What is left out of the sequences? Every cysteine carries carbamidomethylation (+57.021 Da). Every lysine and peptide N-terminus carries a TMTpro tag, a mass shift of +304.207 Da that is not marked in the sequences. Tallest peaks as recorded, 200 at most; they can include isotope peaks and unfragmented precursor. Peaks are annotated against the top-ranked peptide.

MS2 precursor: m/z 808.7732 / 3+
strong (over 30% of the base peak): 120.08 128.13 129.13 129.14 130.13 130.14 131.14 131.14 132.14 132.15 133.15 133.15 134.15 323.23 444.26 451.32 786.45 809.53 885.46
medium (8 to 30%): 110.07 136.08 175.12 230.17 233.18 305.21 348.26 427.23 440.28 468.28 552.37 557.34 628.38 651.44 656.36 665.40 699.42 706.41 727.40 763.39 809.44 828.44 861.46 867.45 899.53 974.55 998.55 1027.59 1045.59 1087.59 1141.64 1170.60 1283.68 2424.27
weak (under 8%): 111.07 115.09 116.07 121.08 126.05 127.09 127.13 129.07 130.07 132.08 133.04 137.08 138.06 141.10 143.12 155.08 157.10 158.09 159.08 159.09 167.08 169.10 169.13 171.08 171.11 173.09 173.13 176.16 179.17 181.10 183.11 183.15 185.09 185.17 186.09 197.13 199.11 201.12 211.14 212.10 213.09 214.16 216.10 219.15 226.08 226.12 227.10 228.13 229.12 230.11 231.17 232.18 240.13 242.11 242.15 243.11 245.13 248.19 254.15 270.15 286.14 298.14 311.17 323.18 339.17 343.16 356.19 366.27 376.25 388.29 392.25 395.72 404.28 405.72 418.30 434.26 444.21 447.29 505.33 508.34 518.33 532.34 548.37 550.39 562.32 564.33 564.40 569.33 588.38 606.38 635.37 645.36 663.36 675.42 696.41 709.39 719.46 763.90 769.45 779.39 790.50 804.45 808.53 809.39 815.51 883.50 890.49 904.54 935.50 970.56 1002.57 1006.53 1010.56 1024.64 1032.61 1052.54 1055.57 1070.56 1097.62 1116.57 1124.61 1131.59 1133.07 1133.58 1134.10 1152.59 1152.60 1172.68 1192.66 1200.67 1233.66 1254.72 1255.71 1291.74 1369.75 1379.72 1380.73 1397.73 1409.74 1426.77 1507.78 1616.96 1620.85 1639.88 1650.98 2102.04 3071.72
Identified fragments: 127.13 is reporter ion, 128.13 is reporter ion, 129.13 is reporter ion, 129.14 is reporter ion, 130.13 is reporter ion, 130.14 is reporter ion, 131.14 is reporter ion, 131.14 is reporter ion, 132.14 is reporter ion, 132.15 is reporter ion, 133.15 is reporter ion, 133.15 is reporter ion, 134.15 is reporter ion, 136.08 is imm Y, 137.08 is imm Y isotope, 141.10 is int. PA-CO, 143.12 is int. GI-CO, 155.08 is int. AT-H2O, 158.09 is y1-NH3, 159.08 is int. SA, 169.10 is int. PA, 171.11 is int. GI, 173.09 is int. AT, 173.13 is int. LS-CO, 175.12 is y1, 183.11 is int. LS-H2O, 183.15 is int. IP-CO, 201.12 is int. LS, 211.14 is int. IP, 212.10 is int. ATG-H2O, 214.16 is int. QL-CO, 228.13 is int. LN, 229.12 is int. DL, 230.11 is int. ATG, 242.15 is int. QL, 243.11 is int. NQ, 270.15 is int. PAT, 286.14 is int. IGD, 305.21 is whole tag, 343.16 is int. DLN, 356.19 is int. LNQ, 427.23 is y4-NH3, 440.28 is a1, 444.26 is y4, 468.28 is b1, 557.34 is y5, 569.33 is b2, 628.38 is y6, 656.36 is b3, 699.42 is y7, 709.39 is b4-H2O, 727.40 is b4, 786.45 is y8, 828.44 is b5, 867.45 is b6-H2O, 885.46 is b6, 899.53 is y9, 970.56 is a7, 998.55 is b7, 1010.56 is y10-NH3, 1027.59 is y10, 1055.57 is b8, 1124.61 is y11-NH3, 1141.64 is y11, 1152.59 is b9-H2O, 1170.60 is b9, 1254.72 is y12, 1283.68 is b10, 1369.75 is y13, 1379.72 is b11-H2O, 1397.73 is b11, 1409.74 is y14-NH3, 1426.77 is y14, 1507.78 is b12-H2O, 1620.85 is b13-H2O
Peptide: YTSATGIGDLNQLSAAIPATR (confident)
Chemical formula: C99[13C]7H175N27[15N]2O35; Theoretical neutral mass: 2423.2981 Da; Precursor error: -0.1 ppm; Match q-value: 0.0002; Source protein: Copine-8 (Cpne8, B5DEX3); Location: 18-38; Protein's organism: Rattus norvegicus; Measured neutral mass: 2423.298 Da; Stretches of unproven order: P18-T20

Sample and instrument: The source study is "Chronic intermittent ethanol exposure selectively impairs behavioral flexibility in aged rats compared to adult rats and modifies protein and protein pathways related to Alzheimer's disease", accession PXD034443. The sample was obtained from Rattus norvegicus. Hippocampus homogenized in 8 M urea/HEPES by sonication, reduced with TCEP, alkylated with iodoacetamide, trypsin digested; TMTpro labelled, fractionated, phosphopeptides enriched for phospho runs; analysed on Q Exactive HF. Conditions of this sample: material: hippocampus; time: aged (70 weeks old at start); tmt mix: ethanol gavage and water gavage rats; fraction: 7. Proteolysis was carried out with trypsin. Measurements were performed with Q Exactive HF as the instrument.